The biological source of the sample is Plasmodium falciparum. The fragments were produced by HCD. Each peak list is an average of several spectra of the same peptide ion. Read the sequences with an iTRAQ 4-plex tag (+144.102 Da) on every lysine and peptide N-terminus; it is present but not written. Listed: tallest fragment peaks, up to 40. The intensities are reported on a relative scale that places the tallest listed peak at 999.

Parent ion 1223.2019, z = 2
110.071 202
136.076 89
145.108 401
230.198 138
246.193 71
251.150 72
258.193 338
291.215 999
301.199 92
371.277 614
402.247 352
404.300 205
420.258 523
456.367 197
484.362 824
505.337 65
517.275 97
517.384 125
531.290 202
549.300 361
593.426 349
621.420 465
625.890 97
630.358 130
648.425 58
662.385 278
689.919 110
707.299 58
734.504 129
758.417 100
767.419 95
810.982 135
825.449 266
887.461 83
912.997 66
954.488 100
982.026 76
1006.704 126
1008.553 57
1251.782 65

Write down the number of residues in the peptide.
A total of 16 residues.

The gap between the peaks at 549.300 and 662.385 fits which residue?
Gap 113.085: leucine or isoleucine (L/I), residue mass 113.084.

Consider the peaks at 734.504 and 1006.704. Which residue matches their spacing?
A difference of 272.200 is observed; it matches lysine (K) with an iTRAQ 4-plex tag, residue mass 272.197.

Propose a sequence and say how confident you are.
IILHLKEDQLEYLEEK
Probability: 0.99

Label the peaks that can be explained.
- 291.215: y1
- 420.258: y2
- 549.300: y3
- 662.385: y4
- 825.449: y5
- 954.488: y6
- 912.997: y12++
- 258.193: b1
- 371.277: b2
- 484.362: b3
- 621.420: b4
- 734.504: b5
- 1006.704: b6
- 625.890: b8++
- 689.919: b9++
- 810.982: b11++
- 402.247: y2-H2O
- 531.290: y3-H2O
- 230.198: a1
- 456.367: a3
- 593.426: a4
- 251.150: int(LH)
- 517.275: int(KED)
- 630.358: int(LKED)
- 110.071: imm(H)
- 136.076: imm(Y)
- 145.108: whole tag

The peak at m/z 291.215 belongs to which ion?
m/z 291.215 = y1; the last residue (K), charge 1+.

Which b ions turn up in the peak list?
b1, b2, b3, b4, b5, b6, b8, b9 and b11.

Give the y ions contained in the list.
y1, y2, y3, y4, y5, y6 and y12.